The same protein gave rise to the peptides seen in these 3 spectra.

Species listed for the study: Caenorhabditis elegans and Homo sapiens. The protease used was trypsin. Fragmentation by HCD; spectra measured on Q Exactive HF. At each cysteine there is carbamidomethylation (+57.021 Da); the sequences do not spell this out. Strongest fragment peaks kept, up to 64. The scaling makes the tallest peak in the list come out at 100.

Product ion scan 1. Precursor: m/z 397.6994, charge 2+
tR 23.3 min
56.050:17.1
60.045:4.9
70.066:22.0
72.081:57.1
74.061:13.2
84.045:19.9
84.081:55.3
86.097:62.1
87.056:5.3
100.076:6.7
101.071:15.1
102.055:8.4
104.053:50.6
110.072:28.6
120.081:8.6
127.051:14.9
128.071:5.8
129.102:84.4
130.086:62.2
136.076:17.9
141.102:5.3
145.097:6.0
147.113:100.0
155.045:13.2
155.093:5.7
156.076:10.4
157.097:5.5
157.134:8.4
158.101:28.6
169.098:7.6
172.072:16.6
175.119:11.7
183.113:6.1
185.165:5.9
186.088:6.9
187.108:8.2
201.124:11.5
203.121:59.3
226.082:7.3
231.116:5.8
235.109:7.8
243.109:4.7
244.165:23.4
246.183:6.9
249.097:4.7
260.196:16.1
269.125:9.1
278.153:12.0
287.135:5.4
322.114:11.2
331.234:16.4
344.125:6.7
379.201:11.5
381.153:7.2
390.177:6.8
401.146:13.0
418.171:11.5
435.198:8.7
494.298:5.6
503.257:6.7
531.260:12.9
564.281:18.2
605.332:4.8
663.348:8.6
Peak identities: y(1) at 147.11, y(2) at 278.15, y(3) at 379.20, y(5) at 564.28, y(6) at 663.35, b(2) at 231.12, y(1)-H2O at 129.10, y(1)-NH3 at 130.09, a(2) at 203.12, int(NAT-H2O) at 269.13, int(NAT) at 287.14, V immonium at 72.08, T immonium at 74.06, K-NH3 immonium at 84.08, N immonium at 87.06, M immonium at 104.05
Possible identities:
1) MVNATMK (fairly high, 95%)

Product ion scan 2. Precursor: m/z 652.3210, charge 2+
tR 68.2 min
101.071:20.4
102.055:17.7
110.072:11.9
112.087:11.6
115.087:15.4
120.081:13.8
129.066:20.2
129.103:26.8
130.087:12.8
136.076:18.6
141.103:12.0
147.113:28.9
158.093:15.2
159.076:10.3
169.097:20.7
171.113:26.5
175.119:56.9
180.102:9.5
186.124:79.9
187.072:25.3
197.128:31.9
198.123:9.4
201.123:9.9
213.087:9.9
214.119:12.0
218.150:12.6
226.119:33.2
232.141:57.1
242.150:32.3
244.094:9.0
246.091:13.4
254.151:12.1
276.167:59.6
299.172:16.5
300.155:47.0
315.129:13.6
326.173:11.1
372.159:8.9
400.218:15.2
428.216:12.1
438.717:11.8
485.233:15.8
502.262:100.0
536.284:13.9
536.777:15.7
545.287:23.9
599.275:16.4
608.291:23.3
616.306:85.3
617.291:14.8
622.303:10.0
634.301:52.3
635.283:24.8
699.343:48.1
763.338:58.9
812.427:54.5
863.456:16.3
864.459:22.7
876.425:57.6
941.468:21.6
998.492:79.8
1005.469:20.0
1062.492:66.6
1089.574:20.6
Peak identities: y(1) at 175.12, y(2) at 276.17, y(4) at 502.26, y(5) at 616.31, y(6) at 763.34, y(7) at 876.43, y(7)++ at 438.72, y(8) at 1005.47, y(9) at 1062.49, b(2) at 129.07, b(3) at 242.15, b(4) at 299.17, b(5) at 428.22, y(1)-NH3 at 158.09, y(4)-NH3 at 485.23, y(5)-NH3 at 599.28, y(6)-CH4SO at 699.34, y(7)-CH4SO at 812.43, y(8)-CH4SO at 941.47, y(9)-CH4SO at 998.49, a(2) at 101.07, a(5) at 400.22, int(LGE) at 300.16, E immonium at 102.06, R-NH3 immonium at 112.09
Possible identities:
1) GALGELM(+15.99)NPETR (high, 99%)

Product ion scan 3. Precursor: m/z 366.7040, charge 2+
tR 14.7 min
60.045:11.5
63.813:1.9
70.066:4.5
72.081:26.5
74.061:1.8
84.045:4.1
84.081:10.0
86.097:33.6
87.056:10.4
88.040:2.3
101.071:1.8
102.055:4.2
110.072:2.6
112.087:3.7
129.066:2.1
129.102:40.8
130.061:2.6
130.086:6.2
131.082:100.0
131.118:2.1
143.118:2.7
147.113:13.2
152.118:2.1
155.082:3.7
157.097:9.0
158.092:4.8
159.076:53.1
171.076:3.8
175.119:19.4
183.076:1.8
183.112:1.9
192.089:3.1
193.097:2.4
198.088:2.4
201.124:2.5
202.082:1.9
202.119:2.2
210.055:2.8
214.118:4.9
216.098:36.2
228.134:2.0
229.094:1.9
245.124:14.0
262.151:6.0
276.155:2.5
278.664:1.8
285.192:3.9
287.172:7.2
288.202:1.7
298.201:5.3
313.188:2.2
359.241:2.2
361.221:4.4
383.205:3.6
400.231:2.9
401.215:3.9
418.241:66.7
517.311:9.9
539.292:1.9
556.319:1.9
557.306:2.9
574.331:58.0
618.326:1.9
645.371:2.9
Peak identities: y(1) at 175.12, y(2) at 262.15, y(3) at 361.22, y(4) at 418.24, y(5) at 517.31, y(6) at 574.33, y(7) at 645.37, b(2) at 159.08, b(3) at 216.10, y(1)-NH3 at 158.09, y(2)-NH3 at 245.12, y(4)-H2O at 400.23, y(4)-NH3 at 401.22, y(6)-H2O at 556.32, y(6)-NH3 at 557.31, y(6)-H2O++ at 278.66, b(3)-H2O at 198.09, a(1) at 60.05, a(2) at 131.08, int(AG-CO) at 101.07, int(AG) at 129.07, int(GV-CO) at 129.10, int(GV) at 157.10, int(GVG) at 214.12, int(AGV) at 228.13, int(GVGV) at 313.19, V immonium at 72.08, R-NH3 immonium at 112.09
Possible identities:
1) SAGVGVSR (high, 99%)

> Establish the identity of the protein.
Mitochondrial import inner membrane translocase subunit TIM23 (timm-23, Q9XVQ2, Caenorhabditis elegans).

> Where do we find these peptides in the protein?
SAGVGVSR (66-73), GALGELMNPETR (128-139), MVNATMK (150-156).

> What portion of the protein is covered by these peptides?
Of the 242 residues in the protein, the peptides cover 27, or 11%.